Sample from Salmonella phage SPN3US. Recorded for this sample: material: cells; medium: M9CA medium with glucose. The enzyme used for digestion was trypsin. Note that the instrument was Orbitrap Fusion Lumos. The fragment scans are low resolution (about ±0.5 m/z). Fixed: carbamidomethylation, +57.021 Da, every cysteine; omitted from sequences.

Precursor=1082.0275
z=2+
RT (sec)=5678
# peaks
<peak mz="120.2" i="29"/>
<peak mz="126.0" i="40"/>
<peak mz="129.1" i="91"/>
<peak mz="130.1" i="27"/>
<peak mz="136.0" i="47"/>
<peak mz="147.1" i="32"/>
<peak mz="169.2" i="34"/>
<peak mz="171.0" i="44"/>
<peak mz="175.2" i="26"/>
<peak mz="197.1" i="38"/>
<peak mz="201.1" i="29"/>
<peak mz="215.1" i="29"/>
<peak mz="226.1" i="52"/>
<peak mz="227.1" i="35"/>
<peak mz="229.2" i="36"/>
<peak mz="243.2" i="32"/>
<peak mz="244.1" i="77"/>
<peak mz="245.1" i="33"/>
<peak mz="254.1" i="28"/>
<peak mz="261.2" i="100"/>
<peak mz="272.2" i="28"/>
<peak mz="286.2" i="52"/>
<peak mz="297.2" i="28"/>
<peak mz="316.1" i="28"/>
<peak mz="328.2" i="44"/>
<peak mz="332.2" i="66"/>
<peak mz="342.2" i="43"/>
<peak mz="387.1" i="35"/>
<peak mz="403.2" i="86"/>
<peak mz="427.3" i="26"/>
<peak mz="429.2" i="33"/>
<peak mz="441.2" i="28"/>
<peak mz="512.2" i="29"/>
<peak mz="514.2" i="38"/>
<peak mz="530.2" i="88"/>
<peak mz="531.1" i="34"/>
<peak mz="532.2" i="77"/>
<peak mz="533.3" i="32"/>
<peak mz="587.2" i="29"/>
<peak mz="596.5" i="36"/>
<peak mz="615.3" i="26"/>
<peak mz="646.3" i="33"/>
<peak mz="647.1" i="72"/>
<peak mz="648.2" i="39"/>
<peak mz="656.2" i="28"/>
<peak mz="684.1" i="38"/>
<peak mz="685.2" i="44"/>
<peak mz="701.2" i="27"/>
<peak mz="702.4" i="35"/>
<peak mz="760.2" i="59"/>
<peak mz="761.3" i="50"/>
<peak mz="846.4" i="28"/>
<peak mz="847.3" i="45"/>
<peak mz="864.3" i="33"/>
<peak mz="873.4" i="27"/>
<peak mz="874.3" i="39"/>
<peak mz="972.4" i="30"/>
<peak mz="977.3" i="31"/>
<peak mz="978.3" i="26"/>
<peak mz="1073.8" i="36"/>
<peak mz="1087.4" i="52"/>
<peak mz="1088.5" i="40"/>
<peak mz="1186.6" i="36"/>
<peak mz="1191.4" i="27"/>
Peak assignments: 147.1 y1 +K, 261.2 y2 +N, 332.2 y3 +A, 403.2 y4 +A, 532.2 y5 +E, 647.1 y6 +D, 760.2 y7 +L, 873.4 y8 +I, 972.4 y9 +V, 1087.4 y10 +D, 1186.6 y11 +V, 171.0 b1 +(ac)-K, 286.2 b2 +D, 530.2 b4 +ED, 587.2 b5 +G, 701.2 b6 +N, 864.3 b7 +Y, 977.3 b8 +L, 1191.4 b10 +VD, 129.1 y1-H2O, 512.2 b4-H2O, 684.1 b6-NH3, 846.4 b7-H2O, 847.3 b7-NH3, 387.1 a3, 136.0 imm. Y, 531.1 b4 isotope, 533.3 y5 isotope, 648.2 y6 isotope, 1088.5 y10 isotope
Peptide call: (ac)-KDEDGNYLVDVILDEAANK, probability 80%
Measured neutral mass: 2162.040 Da